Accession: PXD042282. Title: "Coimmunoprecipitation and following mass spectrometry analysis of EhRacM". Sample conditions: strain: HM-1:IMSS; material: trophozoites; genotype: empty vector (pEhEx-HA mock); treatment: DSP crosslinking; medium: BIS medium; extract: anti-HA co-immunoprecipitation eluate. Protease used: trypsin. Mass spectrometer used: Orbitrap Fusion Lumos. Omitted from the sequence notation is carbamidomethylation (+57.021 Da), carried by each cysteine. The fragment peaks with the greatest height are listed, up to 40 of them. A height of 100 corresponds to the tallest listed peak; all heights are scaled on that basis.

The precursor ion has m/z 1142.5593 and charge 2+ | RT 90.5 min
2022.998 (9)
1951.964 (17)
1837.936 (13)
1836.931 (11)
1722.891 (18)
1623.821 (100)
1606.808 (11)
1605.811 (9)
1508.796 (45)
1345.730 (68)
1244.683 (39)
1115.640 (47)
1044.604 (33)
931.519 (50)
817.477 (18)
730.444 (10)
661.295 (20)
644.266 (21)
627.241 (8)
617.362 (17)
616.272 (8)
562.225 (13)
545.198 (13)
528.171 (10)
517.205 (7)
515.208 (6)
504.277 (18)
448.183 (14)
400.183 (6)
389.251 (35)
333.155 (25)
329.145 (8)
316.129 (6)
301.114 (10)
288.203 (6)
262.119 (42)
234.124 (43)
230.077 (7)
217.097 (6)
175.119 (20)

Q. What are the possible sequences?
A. NFADNVDYTEAINSLLDTIR
Confidence in the match: 0.99

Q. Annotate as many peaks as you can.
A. 175.119: y1 | 230.077: internal-DN | 234.124: a2 | 262.119: b2 | 288.203: y2 | 301.114: internal-ADN | 316.129: b3-17 | 329.145: internal-DNV | 333.155: b3 | 389.251: y3 | 400.183: internal-ADNV | 448.183: b4 | 504.277: y4 | 545.198: b5-17 | 562.225: b5 | 617.362: y5 | 644.266: b6-17 | 661.295: b6 | 730.444: y6 | 817.477: y7 | 931.519: y8 | 1044.604: y9 | 1115.640: y10 | 1244.683: y11 | 1345.730: y12 | 1508.796: y13 | 1605.811: y14-18 | 1606.808: y14-17 | 1623.821: y14 | 1722.891: y15 | 1836.931: y16 | 1837.936: y16 isotope | 1951.964: y17 | 2022.998: y18

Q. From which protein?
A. CYRIA/CYRIB Rac1 binding domain-containing protein (EHI_095810, C4M3D8), residues 284 to 303.

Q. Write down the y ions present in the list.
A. y1, y2, y3, y4, y5, y6, y7, y8, y9, y10, y11, y12, y13, y14, y15, y16, y17 and y18.

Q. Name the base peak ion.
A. The peak at m/z 1623.821 is assigned to y14, which represents the last 14 residues (DYTEAINSLLDTIR), charge 1+.